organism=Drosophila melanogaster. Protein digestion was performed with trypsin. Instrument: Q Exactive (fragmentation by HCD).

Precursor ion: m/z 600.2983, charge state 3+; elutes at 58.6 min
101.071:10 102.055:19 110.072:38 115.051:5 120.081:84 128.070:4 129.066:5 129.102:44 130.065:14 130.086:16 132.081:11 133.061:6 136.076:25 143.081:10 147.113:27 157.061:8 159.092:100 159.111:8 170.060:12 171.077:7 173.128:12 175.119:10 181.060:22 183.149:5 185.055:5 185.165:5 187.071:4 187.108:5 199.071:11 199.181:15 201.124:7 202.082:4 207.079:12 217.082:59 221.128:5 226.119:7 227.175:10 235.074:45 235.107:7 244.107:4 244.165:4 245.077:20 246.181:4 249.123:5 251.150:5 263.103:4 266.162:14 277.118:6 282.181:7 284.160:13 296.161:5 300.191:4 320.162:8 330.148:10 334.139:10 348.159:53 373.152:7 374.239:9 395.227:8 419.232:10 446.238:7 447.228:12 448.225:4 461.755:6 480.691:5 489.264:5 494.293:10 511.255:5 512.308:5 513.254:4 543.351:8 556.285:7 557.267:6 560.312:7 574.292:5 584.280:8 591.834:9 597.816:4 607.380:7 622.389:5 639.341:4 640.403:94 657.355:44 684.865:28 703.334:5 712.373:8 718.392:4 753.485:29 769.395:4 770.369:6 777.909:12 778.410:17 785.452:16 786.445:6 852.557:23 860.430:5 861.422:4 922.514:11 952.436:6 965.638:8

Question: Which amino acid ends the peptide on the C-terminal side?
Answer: It is lysine (K).

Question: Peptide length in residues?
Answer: 15 residues long.

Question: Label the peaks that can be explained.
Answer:
147.113 y1
374.239 y3
489.264 y4
657.355 y6
785.452 y7
922.514 y8
461.755 y8^2
591.834 y10^2
684.865 y12^2
777.909 y13^2
245.077 b2
129.102 y1-H2O
130.086 y1-NH3
639.341 y6-H2O
769.395 y13-NH3^2
217.082 a2
334.139 internal-GEF
373.152 internal-EWG
102.055 E immonium
110.072 H immonium
120.081 F immonium
159.092 W immonium
778.410 y13^2 isotope

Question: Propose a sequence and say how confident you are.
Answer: DEWGEFLHKPADNLK [secure, 99%]

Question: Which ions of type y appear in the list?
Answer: y1, y3, y4, y6, y7, y8, y10, y12 and y13.

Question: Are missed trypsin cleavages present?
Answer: None were missed.

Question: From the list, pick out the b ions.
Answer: b2.